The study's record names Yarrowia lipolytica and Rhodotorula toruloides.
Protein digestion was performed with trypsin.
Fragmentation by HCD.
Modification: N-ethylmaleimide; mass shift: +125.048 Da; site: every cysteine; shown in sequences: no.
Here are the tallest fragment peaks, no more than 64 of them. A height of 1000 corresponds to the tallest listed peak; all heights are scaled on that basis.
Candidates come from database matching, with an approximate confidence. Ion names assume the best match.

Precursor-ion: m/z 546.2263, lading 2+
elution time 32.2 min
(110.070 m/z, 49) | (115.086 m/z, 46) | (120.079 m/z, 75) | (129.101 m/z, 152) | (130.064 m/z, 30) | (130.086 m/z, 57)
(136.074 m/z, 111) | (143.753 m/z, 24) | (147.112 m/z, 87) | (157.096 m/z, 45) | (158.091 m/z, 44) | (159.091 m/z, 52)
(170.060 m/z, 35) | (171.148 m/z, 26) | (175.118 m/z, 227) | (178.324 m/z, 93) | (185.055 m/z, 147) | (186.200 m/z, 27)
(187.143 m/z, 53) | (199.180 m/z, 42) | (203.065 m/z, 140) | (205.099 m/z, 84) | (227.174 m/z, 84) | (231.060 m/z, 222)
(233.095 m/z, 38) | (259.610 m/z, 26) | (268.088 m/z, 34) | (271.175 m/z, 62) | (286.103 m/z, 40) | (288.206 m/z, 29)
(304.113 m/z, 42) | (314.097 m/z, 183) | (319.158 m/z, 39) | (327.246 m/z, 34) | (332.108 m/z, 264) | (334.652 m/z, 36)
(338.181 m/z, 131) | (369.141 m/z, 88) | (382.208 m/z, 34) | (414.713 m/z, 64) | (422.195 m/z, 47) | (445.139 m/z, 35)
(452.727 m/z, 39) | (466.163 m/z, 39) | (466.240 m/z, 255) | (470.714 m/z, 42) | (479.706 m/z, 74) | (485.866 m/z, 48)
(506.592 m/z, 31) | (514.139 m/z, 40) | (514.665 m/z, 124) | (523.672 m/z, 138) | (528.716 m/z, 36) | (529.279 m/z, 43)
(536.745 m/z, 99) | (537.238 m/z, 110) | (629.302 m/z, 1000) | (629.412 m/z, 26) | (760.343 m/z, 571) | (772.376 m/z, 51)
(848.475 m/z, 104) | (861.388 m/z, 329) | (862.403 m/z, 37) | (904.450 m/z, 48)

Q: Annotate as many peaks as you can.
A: 136.074 = immonium Y; 158.091 = y_1-NH3; 175.118 = y_1; 203.065 = a_2; 205.099 = internal TM-CO; 231.060 = b_2; 233.095 = internal TM; 304.113 = a_3; 314.097 = b_3-H2O; 332.108 = b_3; 338.181 = y_2; 422.195 = y_6-H2O^2+; 445.139 = b_4-H2O; 466.240 = y_3; 479.706 = y_7-H2O^2+; 629.302 = y_4; 760.343 = y_5; 861.388 = y_6

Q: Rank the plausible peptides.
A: DDTMYQYR
Confidence: 0.99
Competing matches: none in contention

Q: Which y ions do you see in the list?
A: y1, y2, y3, y4, y5 and y6.